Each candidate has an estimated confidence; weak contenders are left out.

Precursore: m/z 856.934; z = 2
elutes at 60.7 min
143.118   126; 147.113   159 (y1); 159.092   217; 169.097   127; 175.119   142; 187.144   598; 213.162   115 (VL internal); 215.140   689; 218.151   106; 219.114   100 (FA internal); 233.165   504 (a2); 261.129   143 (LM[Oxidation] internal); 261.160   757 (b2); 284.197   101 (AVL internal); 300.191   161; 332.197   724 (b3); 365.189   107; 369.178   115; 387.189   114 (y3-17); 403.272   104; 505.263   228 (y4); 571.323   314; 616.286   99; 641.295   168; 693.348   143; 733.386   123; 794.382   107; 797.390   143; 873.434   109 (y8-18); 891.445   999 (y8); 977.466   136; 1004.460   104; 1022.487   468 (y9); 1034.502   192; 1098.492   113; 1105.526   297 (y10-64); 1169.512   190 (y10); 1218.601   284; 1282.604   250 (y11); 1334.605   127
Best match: LFAVLM[Oxidation]MPSTTTEQK [confident]
Calculated mass: 1711.8525 Da
Explained intensity: 54%
Backbone bonds with an ion: 8 of 14
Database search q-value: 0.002
Neutral mass: 1711.853 Da
Likely co-fragmented peptide: TIVWNGPM[Oxidation]GVFEM[Oxidation]AK/2 at m/z 856.41, with b2 215.140, y2 218.151, y3 365.189, y5 641.295, y7 797.390, y10 1098.492, b11 1218.601

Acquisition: Protease used: trypsin. Spectra from Orbitrap Fusion Lumos.